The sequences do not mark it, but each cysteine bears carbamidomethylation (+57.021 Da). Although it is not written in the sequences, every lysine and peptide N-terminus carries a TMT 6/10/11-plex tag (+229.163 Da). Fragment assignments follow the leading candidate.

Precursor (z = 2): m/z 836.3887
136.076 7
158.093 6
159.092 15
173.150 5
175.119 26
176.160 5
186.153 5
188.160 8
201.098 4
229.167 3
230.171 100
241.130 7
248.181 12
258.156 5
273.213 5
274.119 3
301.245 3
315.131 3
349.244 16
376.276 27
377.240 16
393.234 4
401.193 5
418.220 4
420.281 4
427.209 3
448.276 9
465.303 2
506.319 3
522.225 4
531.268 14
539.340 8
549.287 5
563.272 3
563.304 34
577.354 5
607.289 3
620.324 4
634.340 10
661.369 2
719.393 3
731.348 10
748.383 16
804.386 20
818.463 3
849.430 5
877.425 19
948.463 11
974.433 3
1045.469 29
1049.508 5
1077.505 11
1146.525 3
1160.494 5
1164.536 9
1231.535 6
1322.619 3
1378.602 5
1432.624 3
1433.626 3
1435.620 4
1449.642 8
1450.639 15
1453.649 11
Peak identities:
175.119	y1
377.240	b1
448.276	b2
563.304	b3
634.340	b4
748.383	b5
877.425	b6
948.463	b7
1077.505	b8
1164.536	b9
158.093	y1-17
258.156	y2-64
531.268	y4-64
731.348	y6-64
974.433	y8-64
1045.469	y9-64
1160.494	y10-64
1231.535	y11-64
1146.525	b9-18
349.244	a1
420.281	a2
849.430	a6
1049.508	a8
804.386	p-64^2
315.131	int ANE
159.092	immonium W
230.171	cleaved tag
Peptide: FADANEAESWM[+15.9949]R
Conf.: 75%
Not ruled out: FADANEAESW[+15.9949]MR [25%]
The doubt is over which residue is modified.
Source protein: Spectrin alpha chain, non-erythrocytic 1 (Sptan1, P16546) | Residues: 896-907 | Species: Mus musculus | Neutral mass: 1670.763 Da

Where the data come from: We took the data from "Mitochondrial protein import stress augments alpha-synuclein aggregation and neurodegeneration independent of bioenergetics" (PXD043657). The sample comes from Mus musculus. Recorded for this sample: material: spinal cord, Triton X-100 insoluble fraction; extract: 0.5% Triton X-100 insoluble fraction. Cleaved with trypsin. Acquisition was done on Orbitrap Fusion Lumos.